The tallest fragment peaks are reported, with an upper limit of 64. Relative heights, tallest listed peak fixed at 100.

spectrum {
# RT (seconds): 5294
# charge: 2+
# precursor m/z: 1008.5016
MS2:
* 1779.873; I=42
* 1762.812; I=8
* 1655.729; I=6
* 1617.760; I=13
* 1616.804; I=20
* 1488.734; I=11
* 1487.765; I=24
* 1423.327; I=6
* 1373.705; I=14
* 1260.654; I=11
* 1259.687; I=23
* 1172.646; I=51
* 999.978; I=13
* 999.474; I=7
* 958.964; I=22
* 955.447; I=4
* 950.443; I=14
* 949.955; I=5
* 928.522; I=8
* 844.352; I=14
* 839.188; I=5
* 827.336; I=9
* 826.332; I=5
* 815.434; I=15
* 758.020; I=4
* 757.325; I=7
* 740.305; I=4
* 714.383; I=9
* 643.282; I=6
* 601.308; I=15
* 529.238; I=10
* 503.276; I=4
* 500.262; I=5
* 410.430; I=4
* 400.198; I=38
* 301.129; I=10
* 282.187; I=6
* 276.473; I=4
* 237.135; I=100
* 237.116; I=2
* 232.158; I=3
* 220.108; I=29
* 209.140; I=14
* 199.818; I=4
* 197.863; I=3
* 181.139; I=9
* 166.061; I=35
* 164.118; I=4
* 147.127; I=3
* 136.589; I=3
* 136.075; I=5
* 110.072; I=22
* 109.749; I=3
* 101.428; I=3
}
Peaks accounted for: 181.139 = y1, 282.187 = y2, 500.262 = y4, 601.308 = y5, 714.383 = y6, 815.434 = y7, 928.522 = y8, 1172.646 = y10, 1259.687 = y11, 1373.705 = y12, 1487.765 = y13, 1616.804 = y14, 1779.873 = y15, 958.964 = y16^2, 237.135 = b2, 400.198 = b3, 529.238 = b4, 643.282 = b5, 757.325 = b6, 844.352 = b7, 949.955 = y16-18^2, 950.443 = y16-17^2, 740.305 = b6-17, 827.336 = b7-17, 209.140 = a2, 999.978 = prec-17^2, 301.129 = int(HY), 110.072 = Imm-H, 136.075 = Imm-Y
Candidate sequences:
1. VHYENNSPFLTITSMTR[+6.0201], probability 0.99
Modified residues: a heavy SILAC label on R17; Molecular formula: C82[13C]6H136N24O28S; Intensity explained: 74%; Bond coverage: 14 of 16; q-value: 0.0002; Protein match: Dolichyl-diphosphooligosaccharide--protein glycosyltransferase subunit 1 (RPN1, P04843); Order not fixed by the main ion series: P8-F9, S14-M15

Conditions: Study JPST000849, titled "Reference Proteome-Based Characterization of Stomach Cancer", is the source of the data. Taxonomy: Homo sapiens. Experimental condition: strain: SNU-1; material: cells; health: stomach cancer; fraction: fraction 7. Peptides were produced with trypsin as the protease. Data were collected with HCD fragmentation on Q Exactive.